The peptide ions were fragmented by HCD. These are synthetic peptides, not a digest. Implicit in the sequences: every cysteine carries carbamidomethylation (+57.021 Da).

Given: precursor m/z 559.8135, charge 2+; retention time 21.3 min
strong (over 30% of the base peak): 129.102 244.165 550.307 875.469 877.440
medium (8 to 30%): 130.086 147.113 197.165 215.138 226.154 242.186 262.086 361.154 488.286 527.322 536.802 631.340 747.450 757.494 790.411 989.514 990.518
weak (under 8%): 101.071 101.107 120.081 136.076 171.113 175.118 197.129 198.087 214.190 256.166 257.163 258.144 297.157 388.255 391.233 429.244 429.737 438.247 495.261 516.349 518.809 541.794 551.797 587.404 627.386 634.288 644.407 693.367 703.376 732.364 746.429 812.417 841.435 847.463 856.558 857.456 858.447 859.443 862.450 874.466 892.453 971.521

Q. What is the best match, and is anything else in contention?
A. KISSGSAPFPK
Assignment confidence: 99%

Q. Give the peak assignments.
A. [(101.107, "a1"), (120.081, "immonium F"), (129.102, "y1-H2O"), (130.086, "y1-NH3"), (147.113, "y1"), (214.190, "a2"), (226.154, "y2-H2O"), (242.186, "b2"), (244.165, "y2"), (391.233, "y3"), (488.286, "y4"), (631.340, "b7"), (703.376, "y7"), (790.411, "y8"), (847.463, "a9"), (857.456, "b9-H2O"), (875.469, "b9"), (877.440, "y9"), (990.518, "y10")]

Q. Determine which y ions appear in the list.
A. y1, y2, y3, y4, y7, y8, y9 and y10.

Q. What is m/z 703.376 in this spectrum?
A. m/z 703.376 is assigned as y7, that is, the last 7 residues (GSAPFPK), charge 1+.